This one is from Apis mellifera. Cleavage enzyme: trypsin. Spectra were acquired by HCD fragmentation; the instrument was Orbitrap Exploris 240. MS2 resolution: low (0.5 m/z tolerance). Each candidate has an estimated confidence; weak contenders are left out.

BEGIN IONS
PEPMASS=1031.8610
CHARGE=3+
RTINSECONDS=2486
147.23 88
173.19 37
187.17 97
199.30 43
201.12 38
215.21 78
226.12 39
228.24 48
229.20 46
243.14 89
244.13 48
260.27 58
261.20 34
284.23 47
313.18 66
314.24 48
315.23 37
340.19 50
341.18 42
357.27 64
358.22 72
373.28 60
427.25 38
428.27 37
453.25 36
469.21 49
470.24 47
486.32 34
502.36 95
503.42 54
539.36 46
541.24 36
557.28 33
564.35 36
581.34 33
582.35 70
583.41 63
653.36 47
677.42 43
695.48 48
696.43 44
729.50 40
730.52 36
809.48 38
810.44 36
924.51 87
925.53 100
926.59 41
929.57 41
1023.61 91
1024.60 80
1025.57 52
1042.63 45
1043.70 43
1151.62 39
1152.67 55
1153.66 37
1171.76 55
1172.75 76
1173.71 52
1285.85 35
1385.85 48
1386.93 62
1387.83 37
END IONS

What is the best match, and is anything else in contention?
ITEHTINDVQNNESITIENAQNIELIK
How sure: 99%

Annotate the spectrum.
187.17 [a_2] | 502.36 [y_4] | 1023.61 [b_9] | 147.23 [y_1] | 924.51 [b_8] | 215.21 [b_2] | 582.35 [b_5] | 373.28 [y_3] | 260.27 [y_2] | 1171.76 [y_10] | 695.48 [b_6] | 1385.85 [y_12] | 1042.63 [y_9] | 677.42 [b_6-H2O] | 729.50 [y_6] | 1151.62 [b_10] | 809.48 [b_7] | 564.35 [b_5-H2O]

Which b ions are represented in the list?
b2, b5, b6, b7, b8, b9 and b10.

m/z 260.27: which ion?
m/z 260.27 is due to y_2, that is, the last 2 residues (IK), charge 1+.